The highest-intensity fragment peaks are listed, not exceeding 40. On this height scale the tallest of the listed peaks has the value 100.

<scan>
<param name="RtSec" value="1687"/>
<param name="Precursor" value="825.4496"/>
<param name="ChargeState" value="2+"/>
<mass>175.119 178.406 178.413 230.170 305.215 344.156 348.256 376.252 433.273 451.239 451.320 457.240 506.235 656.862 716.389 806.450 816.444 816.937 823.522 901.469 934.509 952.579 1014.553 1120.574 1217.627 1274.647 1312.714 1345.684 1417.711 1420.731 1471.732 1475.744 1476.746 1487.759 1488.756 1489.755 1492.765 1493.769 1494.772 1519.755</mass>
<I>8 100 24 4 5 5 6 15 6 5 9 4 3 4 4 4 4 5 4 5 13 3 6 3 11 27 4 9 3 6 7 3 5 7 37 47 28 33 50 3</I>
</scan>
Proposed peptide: (tmtpro)-AGPGEQGLLNAYR (prob. 99%)
Formula: C66[13C]7H117N19[15N]2O22
Calculated mass: 1648.8858 Da
Mass error: -0.7 ppm
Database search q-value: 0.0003
Marked peaks:
175.119  y1
305.215  intact tag
348.256  a1
376.252  b1
433.273  b2
506.235  y4-NH3
716.389  b5
806.450  y7
816.444  precursor-H2O 2+
816.937  precursor-NH3 2+
901.469  b7
934.509  y8
1014.553  b8
1120.574  y10
1217.627  y11
1274.647  y12
1312.714  b11

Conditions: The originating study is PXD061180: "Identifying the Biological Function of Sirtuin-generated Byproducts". This sample is of Homo sapiens origin. Experimental condition: strain: HCT116; material: cell lysate; extract: soluble fraction after 48-58 °C heat gradient; multiplexed treatments: water control, O-acetyl-ADP-ribose, ADP-ribose, nicotinamide, NAD, AMP (1 mM each). Cleavage enzyme: trypsin. Fragmentation was carried out by HCD, with Orbitrap Fusion Lumos as the instrument.